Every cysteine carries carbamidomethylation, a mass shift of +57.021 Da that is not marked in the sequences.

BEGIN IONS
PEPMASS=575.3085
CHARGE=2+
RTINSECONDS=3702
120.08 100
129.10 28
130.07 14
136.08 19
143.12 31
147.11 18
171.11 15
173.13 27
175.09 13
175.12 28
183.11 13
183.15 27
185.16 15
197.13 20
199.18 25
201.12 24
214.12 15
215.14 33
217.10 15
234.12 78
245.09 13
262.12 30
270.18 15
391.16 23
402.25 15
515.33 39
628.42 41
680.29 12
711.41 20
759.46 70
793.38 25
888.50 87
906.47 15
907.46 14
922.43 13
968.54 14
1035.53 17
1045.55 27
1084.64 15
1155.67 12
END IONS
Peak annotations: 120.08 F immonium, 175.12 y1, 234.12 a2, 245.09 b2-17, 262.12 b2, 391.16 b3, 402.25 y3, 515.33 y4, 628.42 y5, 759.46 y6, 888.50 y7
ID: NFEMIINLR
How sure: almost certain, 99%
Formula: C51H84N14O14S; Explained intensity: 49%; Bond coverage: 6 of 8; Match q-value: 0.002; Observed mass: 1148.602 Da

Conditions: Sample details: organism: Metallosphaera javensis; material: whole cells; treatment: none (host monoculture). Proteolytic enzyme: trypsin. The fragmentation method was HCD, and the measurements were made on Orbitrap Exploris 480.